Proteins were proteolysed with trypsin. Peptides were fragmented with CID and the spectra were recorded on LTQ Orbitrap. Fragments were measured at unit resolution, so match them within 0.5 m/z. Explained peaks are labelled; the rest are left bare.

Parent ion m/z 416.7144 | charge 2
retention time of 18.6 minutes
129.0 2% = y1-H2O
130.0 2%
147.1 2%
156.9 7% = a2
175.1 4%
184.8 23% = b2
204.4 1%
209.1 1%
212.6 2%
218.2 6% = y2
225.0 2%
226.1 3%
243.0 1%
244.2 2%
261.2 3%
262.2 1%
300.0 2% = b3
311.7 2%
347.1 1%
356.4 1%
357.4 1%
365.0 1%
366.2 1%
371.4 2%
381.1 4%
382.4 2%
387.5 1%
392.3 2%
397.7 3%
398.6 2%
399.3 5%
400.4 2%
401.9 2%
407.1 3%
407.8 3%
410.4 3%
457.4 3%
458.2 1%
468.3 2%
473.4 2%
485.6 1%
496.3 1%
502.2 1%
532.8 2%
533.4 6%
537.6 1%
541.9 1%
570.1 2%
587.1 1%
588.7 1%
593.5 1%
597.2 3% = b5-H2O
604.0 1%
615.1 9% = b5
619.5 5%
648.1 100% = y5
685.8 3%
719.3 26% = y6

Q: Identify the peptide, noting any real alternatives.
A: LADWEAK (prob. 99%)

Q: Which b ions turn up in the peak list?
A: b2, b3 and b5.

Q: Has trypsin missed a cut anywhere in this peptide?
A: Missed cleavages: none.

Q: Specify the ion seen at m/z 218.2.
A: You are looking at y2 at m/z 218.2, which corresponds to the last 2 residues (AK), charge 1+.

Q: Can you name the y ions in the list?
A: y2, y5 and y6.